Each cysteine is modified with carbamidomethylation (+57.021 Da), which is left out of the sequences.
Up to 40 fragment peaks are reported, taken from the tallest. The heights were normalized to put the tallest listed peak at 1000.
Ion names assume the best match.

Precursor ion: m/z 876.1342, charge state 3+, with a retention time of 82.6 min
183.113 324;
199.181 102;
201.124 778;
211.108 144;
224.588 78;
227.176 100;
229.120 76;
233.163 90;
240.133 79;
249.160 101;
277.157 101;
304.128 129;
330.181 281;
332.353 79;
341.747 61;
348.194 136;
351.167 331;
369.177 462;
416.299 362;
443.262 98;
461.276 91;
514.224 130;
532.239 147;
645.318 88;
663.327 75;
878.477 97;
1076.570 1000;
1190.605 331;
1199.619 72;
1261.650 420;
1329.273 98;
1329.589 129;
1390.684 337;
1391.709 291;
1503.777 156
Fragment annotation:
internal II-CO	199.181
a2	201.124
b2-H2O	211.108
internal II	227.176
b2	229.120
b4-H2O	369.177
y3	416.299
internal IIFS	461.276
b5-H2O	532.239
b6-H2O	645.318
b6	663.327
y7	878.477
y9	1076.570
y10	1190.605
y21(2+)	1199.619
y11	1261.650
y12	1390.684
y13	1503.777
Match: EVGTYIIFSLIEANPTAFEDLRK
Est. probability: 0.90
Molecular formula: C121H188N28O37 | Theoretical neutral mass: 2625.3690 Da | Intensity explained: 66% | Bond coverage: 9 of 22 | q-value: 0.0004 | Measured neutral mass: 2625.381 Da

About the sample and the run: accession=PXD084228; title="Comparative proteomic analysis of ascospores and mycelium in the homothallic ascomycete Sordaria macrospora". Derived from Sordaria macrospora. Mycelium (liquid SWG, 4 days) or ascospores (solid SWG, 9-12 days) ground in liquid nitrogen, lysed; 12% SDS-PAGE lanes cut into 6 slices, in-gel digestion, C18 STAGE tips; nanoLC C18 on Q Exactive HF, data-dependent top-10 HCD. Conditions of this sample: genotype: wild type; medium: SWG medium. Proteins were digested with trypsin. The instrument was Q Exactive HF, and the fragmentation method was HCD.